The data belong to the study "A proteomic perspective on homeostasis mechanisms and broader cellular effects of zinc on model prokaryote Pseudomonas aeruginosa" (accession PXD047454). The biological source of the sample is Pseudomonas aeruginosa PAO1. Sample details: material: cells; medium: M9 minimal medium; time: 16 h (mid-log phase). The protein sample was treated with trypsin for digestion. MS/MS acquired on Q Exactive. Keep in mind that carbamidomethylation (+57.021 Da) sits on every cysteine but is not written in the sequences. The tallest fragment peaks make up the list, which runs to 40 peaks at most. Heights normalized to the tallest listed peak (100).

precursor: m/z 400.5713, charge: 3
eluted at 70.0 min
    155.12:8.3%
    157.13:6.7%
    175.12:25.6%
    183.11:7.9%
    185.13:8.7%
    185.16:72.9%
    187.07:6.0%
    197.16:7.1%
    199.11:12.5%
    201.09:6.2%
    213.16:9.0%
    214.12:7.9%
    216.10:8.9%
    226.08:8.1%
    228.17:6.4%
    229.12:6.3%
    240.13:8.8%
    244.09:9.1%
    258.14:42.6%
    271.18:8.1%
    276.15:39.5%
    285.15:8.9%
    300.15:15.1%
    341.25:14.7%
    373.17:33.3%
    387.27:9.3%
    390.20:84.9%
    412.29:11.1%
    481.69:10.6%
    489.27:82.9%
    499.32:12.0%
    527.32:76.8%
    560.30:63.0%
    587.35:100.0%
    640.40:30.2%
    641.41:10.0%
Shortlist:
  KVLADLAVNEK 99%
Modifications: none
Protein: Large ribosomal subunit protein bL20 (rplT, Q9I0A2)
Position in protein: 93-103
Precursor neutral mass: 1198.692 Da
Order not shown by the fragments: K1-V2, E10-K11
Matched peaks:
y3: 390.20
y4: 489.27
b5: 527.32
int. VL-CO: 185.16
y5: 560.30
y2-H2O: 258.14
y2: 276.15
y3-NH3: 373.17
b6: 640.40
int. LAD: 300.15
b3: 341.25
a5: 499.32
b4: 412.29
int. NE: 244.09
int. VL: 213.16
int. AVN: 285.15
int. NE-CO: 216.10
int. LA: 185.13
int. NE-H2O: 226.08
int. VN: 214.12
int. LA-CO: 157.13
b2: 228.17
int. DL: 229.12
int. AD: 187.07